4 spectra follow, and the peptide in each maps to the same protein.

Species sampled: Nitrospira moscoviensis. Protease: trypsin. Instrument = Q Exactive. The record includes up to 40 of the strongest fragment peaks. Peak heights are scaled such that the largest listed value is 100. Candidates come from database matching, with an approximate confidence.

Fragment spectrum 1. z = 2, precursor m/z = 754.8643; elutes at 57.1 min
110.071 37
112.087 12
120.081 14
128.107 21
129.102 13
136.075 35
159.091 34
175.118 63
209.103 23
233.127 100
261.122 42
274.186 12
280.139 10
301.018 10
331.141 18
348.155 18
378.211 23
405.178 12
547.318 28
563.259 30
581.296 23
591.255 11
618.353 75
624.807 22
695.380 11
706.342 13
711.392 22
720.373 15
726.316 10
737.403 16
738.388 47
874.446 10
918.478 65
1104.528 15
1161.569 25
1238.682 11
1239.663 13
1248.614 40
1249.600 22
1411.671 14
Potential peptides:
  PYSGWYHAATTVR 0.99
Labelled peaks:
- y1, 175.118
- y2, 274.186
- y5, 547.318
- y6, 618.353
- y7++, 378.211
- y8, 918.478
- y10, 1161.569
- y10++, 581.296
- y11, 1248.614
- y11++, 624.807
- y12, 1411.671
- y12++, 706.342
- b2, 261.122
- b3, 348.155
- b4, 405.178
- b5, 591.255
- y7-H2O, 737.403
- y7-NH3, 738.388
- a2, 233.127
- a5, 563.259
- internal HA, 209.103
- internal HAA, 280.139
- internal SGW, 331.141
- imm. H, 110.071
- imm. R-NH3, 112.087
- imm. Y, 136.075
- imm. W, 159.091

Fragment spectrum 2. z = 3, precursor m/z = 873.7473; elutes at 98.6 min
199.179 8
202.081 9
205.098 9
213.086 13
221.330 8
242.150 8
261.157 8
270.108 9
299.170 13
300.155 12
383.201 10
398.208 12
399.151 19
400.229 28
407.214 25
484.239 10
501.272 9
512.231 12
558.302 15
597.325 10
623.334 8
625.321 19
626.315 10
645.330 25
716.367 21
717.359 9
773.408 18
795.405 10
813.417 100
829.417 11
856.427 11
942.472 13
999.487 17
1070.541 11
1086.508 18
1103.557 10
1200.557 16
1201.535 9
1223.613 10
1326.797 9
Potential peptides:
  PDGELLFGIQYWNSGEPASGTPAGR 0.99
Labelled peaks:
- y4, 400.229
- y5, 501.272
- y6, 558.302
- y7, 645.330
- y8, 716.367
- y9, 813.417
- y9++, 407.214
- y10, 942.472
- y11, 999.487
- y12, 1086.508
- y13, 1200.557
- b2, 213.086
- b3, 270.108
- b4, 399.151
- b5, 512.231
- b6, 625.321
- b8, 829.417
- b10, 1070.541
- y4-NH3, 383.201
- y9-H2O, 795.405
- y9-H2O++, 398.208
- a5, 484.239
- a6, 597.325
- internal NS, 202.081
- internal FG, 205.098
- internal IQ, 242.150
- internal LF, 261.157
- internal GIQ, 299.170
- internal GEL, 300.155

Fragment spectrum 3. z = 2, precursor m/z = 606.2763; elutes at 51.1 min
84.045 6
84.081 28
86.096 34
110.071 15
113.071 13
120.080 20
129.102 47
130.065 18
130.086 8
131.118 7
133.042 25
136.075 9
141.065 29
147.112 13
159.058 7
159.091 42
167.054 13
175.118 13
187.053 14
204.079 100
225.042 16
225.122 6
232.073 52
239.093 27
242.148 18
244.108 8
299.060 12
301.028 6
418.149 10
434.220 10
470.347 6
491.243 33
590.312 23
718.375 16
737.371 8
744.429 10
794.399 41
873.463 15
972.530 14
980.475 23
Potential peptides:
  C(+57.02)AWGFVGGTEK 0.99
Labelled peaks:
- y1, 147.112
- y4, 434.220
- y5, 491.243
- y6, 590.312
- y7, 737.371
- y8, 794.399
- y9, 980.475
- b2, 232.073
- b3, 418.149
- y1-H2O, 129.102
- y1-NH3, 130.086
- a1, 133.042
- a2, 204.079
- internal WG, 244.108
- imm. E-H2O, 84.045
- imm. K-NH3, 84.081
- imm. F, 120.080
- imm. W, 159.091

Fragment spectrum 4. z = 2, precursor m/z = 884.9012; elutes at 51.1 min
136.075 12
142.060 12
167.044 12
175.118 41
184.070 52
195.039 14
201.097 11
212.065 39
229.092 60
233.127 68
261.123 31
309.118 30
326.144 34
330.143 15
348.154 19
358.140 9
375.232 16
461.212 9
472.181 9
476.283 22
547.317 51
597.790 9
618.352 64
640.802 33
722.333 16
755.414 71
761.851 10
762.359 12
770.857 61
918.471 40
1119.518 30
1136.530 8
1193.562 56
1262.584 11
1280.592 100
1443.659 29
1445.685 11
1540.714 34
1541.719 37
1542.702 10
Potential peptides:
  NNPYSGW(+31.99)YHAATTVR 0.90
Labelled peaks:
- y1, 175.118
- y3, 375.232
- y4, 476.283
- y5, 547.317
- y6, 618.352
- y7, 755.414
- y8, 918.471
- y9, 1136.530
- y10, 1193.562
- y11, 1280.592
- y11++, 640.802
- y12, 1443.659
- y12++, 722.333
- y13, 1540.714
- y13++, 770.857
- b2, 229.092
- b3, 326.144
- y9-NH3, 1119.518
- y11-H2O, 1262.584
- y13-H2O++, 761.851
- b2-NH3, 212.065
- b3-NH3, 309.118
- b4-NH3, 472.181
- a2, 201.097
- internal PY-CO, 233.127
- internal PY, 261.123
- internal PYS-H2O, 330.143
- internal PYS, 348.154
- imm. Y, 136.075
- y13-H2O++ isotope, 762.359
- y13 isotope, 1541.719

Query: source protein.
Uncharacterized protein (NITMOv2_4476, A0A0K2GIT2).

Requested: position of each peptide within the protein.
PDGELLFGIQYWNSGEPASGTPAGR (65-89), CAWGFVGGTEK (106-116), NNPYSGWYHAATTVR (117-131), PYSGWYHAATTVR (119-131).

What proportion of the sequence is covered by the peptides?
Coverage by residue: 51 of 169 (30%).